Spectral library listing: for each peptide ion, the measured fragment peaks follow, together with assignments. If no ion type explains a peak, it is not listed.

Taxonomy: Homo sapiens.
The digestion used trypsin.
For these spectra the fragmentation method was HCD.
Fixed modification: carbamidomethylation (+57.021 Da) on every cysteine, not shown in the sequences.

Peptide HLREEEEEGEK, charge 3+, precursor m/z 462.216
* 110.072 ... 100% imm H
* 129.103 ... 39% y1-H2O
* 102.056 ... 38% imm E
* 147.113 ... 33% y1
* 130.087 ... 31% y1-NH3
* 555.247 ... 22% b9(2+)
* 624.293 ... 22% y10(2+)
* 526.737 ... 15% b8(2+)
* 251.150 ... 12% b2
* 112.088 ... 11% imm R-NH3
Assignment confidence: 99%

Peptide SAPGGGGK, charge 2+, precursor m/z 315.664
* 236.630 ... 100% y6(2+)
* 84.082 ... 89% imm K-NH3
* 70.066 ... 62% imm P
* 131.082 ... 61% a2
* 129.103 ... 53% y1-H2O
* 375.200 ... 35% y5
* 147.113 ... 32% y1
* 472.253 ... 29% y6
* 159.077 ... 21% b2
* 130.087 ... 21% y1-NH3
* 318.178 ... 9% y4
* 127.087 ... 8% int. PG-CO
* 155.082 ... 7% int. PG
* 226.119 ... 6% int. APG
* 326.147 ... 6% int. PGGGG
* 60.045 ... 5% a1
* 101.108 ... 5% imm K
* 204.135 ... 4% y2
Assignment confidence: 98%

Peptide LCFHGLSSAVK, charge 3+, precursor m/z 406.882
* 86.097 ... 100% imm L/I
* 147.113 ... 37% y1
* 130.087 ... 26% y1-NH3
* 129.103 ... 26% y1-H2O
* 110.072 ... 23% imm H
* 120.081 ... 20% imm F
* 399.728 ... 19% y8(2+)
* 661.389 ... 17% y7
* 553.278 ... 14% y10(2+)
* 798.452 ... 7% y8
* 246.182 ... 7% y2
* 445.166 ... 7% int. CFH
* 491.283 ... 6% y5
* 615.274 ... 5% b5
* 473.257 ... 4% y9(2+)
Assignment confidence: 99%